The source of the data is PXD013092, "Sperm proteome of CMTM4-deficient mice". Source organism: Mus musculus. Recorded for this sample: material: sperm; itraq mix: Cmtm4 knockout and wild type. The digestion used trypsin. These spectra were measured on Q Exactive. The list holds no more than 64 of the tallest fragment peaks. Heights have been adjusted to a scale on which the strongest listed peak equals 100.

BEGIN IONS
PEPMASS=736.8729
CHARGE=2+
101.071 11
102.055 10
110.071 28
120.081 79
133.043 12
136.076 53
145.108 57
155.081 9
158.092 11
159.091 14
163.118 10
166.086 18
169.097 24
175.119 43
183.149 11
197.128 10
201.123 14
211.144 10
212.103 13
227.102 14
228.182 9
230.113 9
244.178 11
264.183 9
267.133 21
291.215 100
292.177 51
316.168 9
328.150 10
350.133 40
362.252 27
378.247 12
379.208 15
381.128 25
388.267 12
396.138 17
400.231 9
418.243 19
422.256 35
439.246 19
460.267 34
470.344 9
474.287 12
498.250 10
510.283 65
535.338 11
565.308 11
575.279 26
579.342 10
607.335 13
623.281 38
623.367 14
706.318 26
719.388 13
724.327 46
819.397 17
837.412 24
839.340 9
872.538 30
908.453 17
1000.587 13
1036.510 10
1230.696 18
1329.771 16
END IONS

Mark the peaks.
166.086: y1 +F
267.133: y2 +T
565.308: y5 +QGI
379.208: b2 +[iTRAQ4plex]-SF
623.281: b4 +ED
724.327: b5 +T
837.412: b6 +I
908.453: b7 +A
1036.510: b8 +Q
706.318: b5-H2O
819.397: b6-H2O
101.071: Imm-Q
102.055: Imm-E
120.081: Imm-F
145.108: intact tag

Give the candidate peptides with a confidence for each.
[iTRAQ4plex]-SFEDTIAQGITF
Reliability: confident, 98%

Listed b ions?
b2, b4, b5, b6, b7 and b8.

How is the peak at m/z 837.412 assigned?
That peak, m/z 837.412, is b6: the first 6 residues (SFEDTI), charge 1+.

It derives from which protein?
Thioredoxin domain-containing protein 5 (Txndc5, Q91W90), residues 316 to 327.

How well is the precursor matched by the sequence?
With a calculated m/z of 736.8731, the error comes to -0.3 ppm.